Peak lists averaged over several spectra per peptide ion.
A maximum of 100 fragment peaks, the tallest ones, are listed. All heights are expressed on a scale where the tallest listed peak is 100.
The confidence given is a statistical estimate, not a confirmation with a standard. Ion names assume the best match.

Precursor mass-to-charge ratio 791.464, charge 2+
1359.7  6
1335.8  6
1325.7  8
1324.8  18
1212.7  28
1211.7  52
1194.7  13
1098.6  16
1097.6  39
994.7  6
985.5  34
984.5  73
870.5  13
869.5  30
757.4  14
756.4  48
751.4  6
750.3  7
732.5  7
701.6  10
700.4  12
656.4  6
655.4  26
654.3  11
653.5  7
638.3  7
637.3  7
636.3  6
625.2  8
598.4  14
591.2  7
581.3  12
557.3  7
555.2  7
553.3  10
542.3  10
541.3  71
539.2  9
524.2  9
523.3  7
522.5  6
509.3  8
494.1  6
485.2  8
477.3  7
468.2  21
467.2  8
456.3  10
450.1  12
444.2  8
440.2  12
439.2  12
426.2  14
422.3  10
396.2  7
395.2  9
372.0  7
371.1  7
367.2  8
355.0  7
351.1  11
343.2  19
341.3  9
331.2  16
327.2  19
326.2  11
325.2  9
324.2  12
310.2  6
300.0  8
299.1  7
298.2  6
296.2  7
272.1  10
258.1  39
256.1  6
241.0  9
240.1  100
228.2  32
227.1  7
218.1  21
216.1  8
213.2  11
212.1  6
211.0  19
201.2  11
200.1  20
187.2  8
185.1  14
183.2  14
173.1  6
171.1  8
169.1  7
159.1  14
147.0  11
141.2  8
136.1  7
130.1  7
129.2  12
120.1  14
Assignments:
147.0 y1
218.1 y2
331.2 y3
444.2 y4
541.3 y5
655.4 y6
756.4 y7
869.5 y8
984.5 y9
1097.6 y10
1211.7 y11
1324.8 y12
159.1 b2
258.1 b3
371.1 b4
485.2 b5
598.4 b6
129.2 y1-H2O
200.1 y2-H2O
523.3 y5-H2O
637.3 y6-H2O
638.3 y6-NH3
1194.7 y11-NH3
141.2 b2-H2O
240.1 b3-H2O
467.2 b5-H2O
468.2 b5-NH3
581.3 b6-NH3
343.2 a4
426.2 y4-H2O or y8-H2O(2+)
542.3 y5 iso1
656.4 y6 iso1
757.4 y7 iso1
870.5 y8 iso1
985.5 y9 iso1
1098.6 y10 iso1
1212.7 y11 iso1
1325.7 y12 iso1
Interpretation: ASVLNLDLTNPLLAK
Estimated probability: 99%
Lower-ranked matches: none
PTMs: none
Explained intensity: 60%
Stretches of unproven order: A1-S2

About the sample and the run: Material from Zea mays was analysed. Fragmentation method: HCD. The fragment scans are low resolution (about ±0.5 m/z).